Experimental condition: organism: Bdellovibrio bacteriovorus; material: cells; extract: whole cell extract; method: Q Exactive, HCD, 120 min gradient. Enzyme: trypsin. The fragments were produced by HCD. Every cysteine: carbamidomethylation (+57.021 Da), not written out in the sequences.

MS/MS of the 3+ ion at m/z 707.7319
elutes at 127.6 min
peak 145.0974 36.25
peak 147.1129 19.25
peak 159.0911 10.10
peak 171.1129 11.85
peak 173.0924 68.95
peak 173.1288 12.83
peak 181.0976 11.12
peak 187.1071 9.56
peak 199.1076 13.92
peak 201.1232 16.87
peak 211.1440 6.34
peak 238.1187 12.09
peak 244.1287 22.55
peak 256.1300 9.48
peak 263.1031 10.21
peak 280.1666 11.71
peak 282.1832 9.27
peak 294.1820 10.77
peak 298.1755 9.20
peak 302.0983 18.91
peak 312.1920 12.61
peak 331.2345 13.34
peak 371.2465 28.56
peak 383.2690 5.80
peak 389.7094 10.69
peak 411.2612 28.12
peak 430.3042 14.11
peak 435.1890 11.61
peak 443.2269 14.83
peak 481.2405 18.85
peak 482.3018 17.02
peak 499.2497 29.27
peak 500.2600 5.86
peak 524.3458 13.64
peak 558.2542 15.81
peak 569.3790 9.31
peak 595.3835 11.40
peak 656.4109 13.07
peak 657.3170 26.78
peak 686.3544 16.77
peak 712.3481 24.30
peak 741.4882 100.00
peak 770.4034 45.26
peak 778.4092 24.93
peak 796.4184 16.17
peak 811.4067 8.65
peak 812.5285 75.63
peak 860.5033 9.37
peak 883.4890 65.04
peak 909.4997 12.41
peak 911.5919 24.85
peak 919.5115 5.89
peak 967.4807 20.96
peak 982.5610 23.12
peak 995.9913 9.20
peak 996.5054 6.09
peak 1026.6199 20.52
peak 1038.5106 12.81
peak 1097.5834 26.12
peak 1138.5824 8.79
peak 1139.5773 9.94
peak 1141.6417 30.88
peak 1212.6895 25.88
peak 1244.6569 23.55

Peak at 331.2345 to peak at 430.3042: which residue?
The distance between the peaks is 99.0697, which fits the residue mass of valine (V), 99.0684.

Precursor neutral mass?
2120.174 Da, calculated as (m/z − 1.00728) × 3.

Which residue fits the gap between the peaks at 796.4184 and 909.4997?
Difference 113.0813, in line with leucine or isoleucine (L/I) (residue mass 113.0841).

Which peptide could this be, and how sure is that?
TAAPSAPLSIADDVAPTIVIAK (prob. 99%)

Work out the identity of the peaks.
147.1129: y1; 331.2345: y3; 430.3042: y4; 741.4882: y7; 371.2465: y7++; 812.5285: y8; 911.5919: y9; 1026.6199: y10; 1141.6417: y11; 1212.6895: y12; 173.0924: b2; 244.1287: b3; 499.2497: b6; 796.4184: b9; 909.4997: b10; 201.1232: y2-NH3; 481.2405: b6-H2O; 778.4092: b9-H2O; 145.0974: a2; 171.1129: internal VA; 181.0976: internal PT-H2O; 199.1076: internal PT; 211.1440: internal PL; 238.1187: internal APS-H2O; 256.1300: internal APS; 280.1666: internal PLS-H2O; 282.1832: internal APL; 294.1820: internal PTI-H2O; 298.1755: internal PLS; 302.0983: internal ADD; 312.1920: internal PTI; 411.2612: internal PLSI; 524.3458: internal PTIVI; 595.3835: internal PTIVIA

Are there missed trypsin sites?
Missed sites: 0.

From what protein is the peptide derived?
DNA polymerase I (polA, Q6MPP6, Bdellovibrio bacteriovorus), residues 303 to 324.

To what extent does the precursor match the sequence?
The expected m/z is 707.7316, making the error +0.5 ppm.

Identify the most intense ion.
m/z 741.4882 = y7; the last 7 residues (PTIVIAK), charge 1+.